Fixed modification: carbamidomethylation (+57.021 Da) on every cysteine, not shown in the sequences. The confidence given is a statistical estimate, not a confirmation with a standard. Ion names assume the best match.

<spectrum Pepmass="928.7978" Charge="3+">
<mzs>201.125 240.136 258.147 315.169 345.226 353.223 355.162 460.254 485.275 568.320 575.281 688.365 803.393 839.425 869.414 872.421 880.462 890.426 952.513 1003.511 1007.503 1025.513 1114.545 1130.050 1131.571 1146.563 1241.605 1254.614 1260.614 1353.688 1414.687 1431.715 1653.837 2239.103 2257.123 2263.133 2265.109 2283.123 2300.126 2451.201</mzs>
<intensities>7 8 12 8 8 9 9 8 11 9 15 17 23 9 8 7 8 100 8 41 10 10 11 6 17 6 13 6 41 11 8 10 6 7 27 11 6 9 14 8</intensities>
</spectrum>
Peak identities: 201.13 (internal IS); 240.14 (b3-H2O); 258.15 (b3); 315.17 (internal SLN); 345.23 (y3); 353.22 (b4-H2O); 355.16 (internal PEQ); 460.25 (y4); 485.28 (b5); 575.28 (y5); 688.37 (y6); 803.39 (y7); 839.43 (b8); 872.42 (y8-H2O); 890.43 (y8); 1003.51 (y9); 1007.50 (b9-H2O); 1025.51 (b9); 1114.55 (y10-NH3); 1131.57 (y10); 1260.61 (y11); 1353.69 (b12); 1414.69 (y12-NH3); 1431.72 (y12); 1653.84 (b14); 2300.13 (y19)
Proposed peptide: GISLNPEQWSQLK(carb)EQISDIDDAVR
P(correct): 90%
Mods: carbamylation on K13
Formula: C119H190N34O43
Theoretical neutral mass: 2783.3726 Da
Share of listed intensity explained: 76%
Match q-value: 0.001
Source protein: Activated RNA polymerase II transcriptional coactivator p15 (SUB1, P53999)
Location: 102-125
Protein's organism: Homo sapiens
Observed mass: 2783.372 Da
Residues whose order the peaks leave open: G1-S3, L4-N5, P6-Q8, S10-L12, A22-R24

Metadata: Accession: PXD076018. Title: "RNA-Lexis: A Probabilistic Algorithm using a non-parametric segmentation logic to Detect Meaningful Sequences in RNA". Biological source: Homo sapiens. Proteolysis was carried out with trypsin. The measurements were made on Orbitrap Exploris 480. Multiply charged fragments may be listed at their singly charged m/z, since the data were charge-deconvoluted.